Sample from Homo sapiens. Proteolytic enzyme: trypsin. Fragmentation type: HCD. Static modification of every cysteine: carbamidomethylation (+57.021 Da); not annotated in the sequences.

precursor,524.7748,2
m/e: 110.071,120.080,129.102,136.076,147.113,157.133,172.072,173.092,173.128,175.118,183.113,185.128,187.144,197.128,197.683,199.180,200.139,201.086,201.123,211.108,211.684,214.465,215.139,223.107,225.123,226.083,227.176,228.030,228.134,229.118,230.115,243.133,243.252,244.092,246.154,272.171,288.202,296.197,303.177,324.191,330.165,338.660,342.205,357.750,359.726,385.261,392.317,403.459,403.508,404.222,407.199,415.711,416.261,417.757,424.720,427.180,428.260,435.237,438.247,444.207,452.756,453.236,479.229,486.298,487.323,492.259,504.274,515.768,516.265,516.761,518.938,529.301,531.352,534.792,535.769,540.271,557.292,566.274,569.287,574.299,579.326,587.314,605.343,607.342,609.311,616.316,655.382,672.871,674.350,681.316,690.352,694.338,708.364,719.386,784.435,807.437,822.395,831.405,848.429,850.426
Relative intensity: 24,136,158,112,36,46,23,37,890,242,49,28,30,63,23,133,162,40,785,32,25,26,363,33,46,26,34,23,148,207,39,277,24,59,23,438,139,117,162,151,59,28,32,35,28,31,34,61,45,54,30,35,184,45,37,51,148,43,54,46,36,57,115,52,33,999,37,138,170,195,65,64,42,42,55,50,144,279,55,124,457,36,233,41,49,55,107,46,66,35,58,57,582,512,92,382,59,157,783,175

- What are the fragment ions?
  175.118 [y1], 288.202 [y2], 435.237 [y3], 492.259 [y4], 605.343 [y5], 303.177 [y5 2+], 719.386 [y6], 848.429 [y7], 424.720 [y7 2+], 201.123 [b2], 330.165 [b3], 444.207 [b4], 557.292 [b5], 428.260 [y4-CH4SO], 784.435 [y7-CH4SO], 831.405 [y7-NH3], 415.711 [y7-H2O 2+], 183.113 [b2-H2O], 427.180 [b4-NH3], 540.271 [b5-NH3], 173.128 [a2], 529.301 [a5], 515.768 [parent-H2O 2+], 516.265 [parent-NH3 2+], 200.139 [internal NL-CO], 215.139 [internal LE-CO], 225.123 [internal LE-H2O], 226.083 [internal EN-H2O], 228.134 [internal NL], 243.133 [internal LE], 244.092 [internal EN], 516.761 [parent-NH3 2+ isotope]

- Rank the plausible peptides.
  SLENLGM[Oxidation]LR
Confidence: very strong

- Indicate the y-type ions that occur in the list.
  y1, y2, y3, y4, y5, y6 and y7.